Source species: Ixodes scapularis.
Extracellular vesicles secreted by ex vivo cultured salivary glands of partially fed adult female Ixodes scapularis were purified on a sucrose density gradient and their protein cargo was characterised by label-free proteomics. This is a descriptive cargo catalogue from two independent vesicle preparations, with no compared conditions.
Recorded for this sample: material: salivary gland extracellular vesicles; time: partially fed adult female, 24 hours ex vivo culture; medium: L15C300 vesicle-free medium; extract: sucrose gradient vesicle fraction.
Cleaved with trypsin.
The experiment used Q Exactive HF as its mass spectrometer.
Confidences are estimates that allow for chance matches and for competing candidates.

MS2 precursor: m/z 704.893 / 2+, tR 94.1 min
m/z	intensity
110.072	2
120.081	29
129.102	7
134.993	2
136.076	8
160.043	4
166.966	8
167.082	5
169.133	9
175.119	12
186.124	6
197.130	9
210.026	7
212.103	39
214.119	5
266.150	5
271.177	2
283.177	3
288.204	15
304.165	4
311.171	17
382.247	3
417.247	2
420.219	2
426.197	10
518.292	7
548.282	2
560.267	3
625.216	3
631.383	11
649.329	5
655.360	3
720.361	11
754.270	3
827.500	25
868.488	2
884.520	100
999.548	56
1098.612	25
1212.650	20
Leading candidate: VPNVDGPVLTEIR
Confidence: almost certain, 99%
Molecular formula: C62H105N17O20
Monoisotopic mass: 1407.7722 Da
Cleavages seen: 11 of 12
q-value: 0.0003
Neutral mass: 1407.771 Da
Annotation: 884.520 (y8), 999.548 (y9), 212.103 (internal PN), 1098.612 (y10), 827.500 (y7), 1212.650 (y11), 311.171 (b3), 288.204 (y2), 175.119 (y1), 631.383 (y5), 426.197 (internal PNVD), 169.133 (a2), 197.130 (b2), 518.292 (y4), 186.124 (internal NV-CO), 214.119 (internal NV), 655.360 (y12++), 283.177 (a3), 417.247 (y3), 271.177 (y2-NH3)